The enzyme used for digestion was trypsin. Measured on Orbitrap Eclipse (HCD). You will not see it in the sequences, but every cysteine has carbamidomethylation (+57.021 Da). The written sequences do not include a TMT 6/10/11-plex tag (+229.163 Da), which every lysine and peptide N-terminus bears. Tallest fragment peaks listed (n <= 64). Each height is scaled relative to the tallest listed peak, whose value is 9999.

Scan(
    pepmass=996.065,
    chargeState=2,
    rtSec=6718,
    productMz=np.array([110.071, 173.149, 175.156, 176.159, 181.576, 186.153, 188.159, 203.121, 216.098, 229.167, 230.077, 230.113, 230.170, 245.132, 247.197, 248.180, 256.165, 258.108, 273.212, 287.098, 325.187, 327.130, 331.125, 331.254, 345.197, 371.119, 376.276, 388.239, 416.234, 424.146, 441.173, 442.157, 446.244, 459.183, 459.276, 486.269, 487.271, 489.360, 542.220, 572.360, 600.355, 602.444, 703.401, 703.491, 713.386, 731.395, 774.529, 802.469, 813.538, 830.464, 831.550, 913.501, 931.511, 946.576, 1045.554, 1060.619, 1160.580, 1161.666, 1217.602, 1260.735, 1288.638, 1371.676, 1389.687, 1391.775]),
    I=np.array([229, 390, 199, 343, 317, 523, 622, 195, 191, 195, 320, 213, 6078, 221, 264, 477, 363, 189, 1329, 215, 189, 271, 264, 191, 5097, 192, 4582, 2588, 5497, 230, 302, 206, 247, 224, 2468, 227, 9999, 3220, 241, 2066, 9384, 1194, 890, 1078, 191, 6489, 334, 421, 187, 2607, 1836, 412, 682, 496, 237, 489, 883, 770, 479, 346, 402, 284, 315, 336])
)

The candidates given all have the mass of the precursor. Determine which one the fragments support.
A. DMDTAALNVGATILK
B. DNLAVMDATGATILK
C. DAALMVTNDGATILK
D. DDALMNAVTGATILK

C

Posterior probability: 99%
Fragment ions:
376.28 y1+
489.36 y2+
602.44 y3+
703.49 y4+
774.53 y5+
831.55 y6+
946.58 y7+
1060.62 y8+
1161.67 y9+
1260.74 y10+
1391.78 y11+
345.20 b1+
416.23 b2+
487.27 b3+
600.36 b4+
731.40 b5+
830.46 b6+
931.51 b7+
1045.55 b8+
1160.58 b9+
1217.60 b10+
1288.64 b11+
1389.69 b12+
813.54 y6-H2O+
713.39 b5-H2O+
913.50 b7-H2O+
1371.68 b12-H2O+
388.24 a2+
459.28 a3+
572.36 a4+
703.40 a5+
802.47 a6+
216.10 internal TN
230.08 internal ND
230.11 internal GAT
245.13 internal LM
256.17 internal AAL
287.10 internal NDG
331.13 internal TND
230.17 tag ion